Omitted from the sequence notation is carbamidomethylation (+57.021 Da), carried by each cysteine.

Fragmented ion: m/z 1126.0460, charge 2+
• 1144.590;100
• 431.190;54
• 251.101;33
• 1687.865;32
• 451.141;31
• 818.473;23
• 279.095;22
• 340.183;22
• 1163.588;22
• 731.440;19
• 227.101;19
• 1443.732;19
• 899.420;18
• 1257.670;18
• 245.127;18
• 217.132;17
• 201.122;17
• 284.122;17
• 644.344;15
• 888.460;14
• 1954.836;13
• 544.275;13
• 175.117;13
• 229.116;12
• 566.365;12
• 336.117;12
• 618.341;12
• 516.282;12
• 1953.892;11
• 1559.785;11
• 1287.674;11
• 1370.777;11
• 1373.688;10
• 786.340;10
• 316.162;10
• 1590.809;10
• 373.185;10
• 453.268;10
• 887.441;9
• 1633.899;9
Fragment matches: y(6) at 731.440, y(7) at 818.473, y(10) at 1144.590, y(11) at 1257.670, y(13) at 1443.732, y(14) at 1590.809, y(15) at 1687.865, b(2) at 279.095, b(3) at 336.117, b(4) at 451.141, a(2) at 251.101, DL-CO internal at 201.122, PF-CO internal at 217.132, DL internal at 229.116, PF internal at 245.127, PFA internal at 316.162, PFQ internal at 373.185, PFAD internal at 431.190, PFADI internal at 544.275
Match: DYGDLPFADIPNDSPFQIVK - 99%
PTMs: none; Chemical formula: C104H151N23O33; Mass error: -3.1 ppm; Matched intensity: 63%; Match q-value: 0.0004; Source protein: Arginase-1 (ARG1, P05089); Location: 49-68

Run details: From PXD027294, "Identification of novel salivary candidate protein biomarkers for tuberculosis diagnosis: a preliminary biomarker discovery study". Species sampled: Homo sapiens. Sample details: material: saliva. The protease here was trypsin. The measurements used Q Exactive as the mass spectrometer and HCD for fragmentation.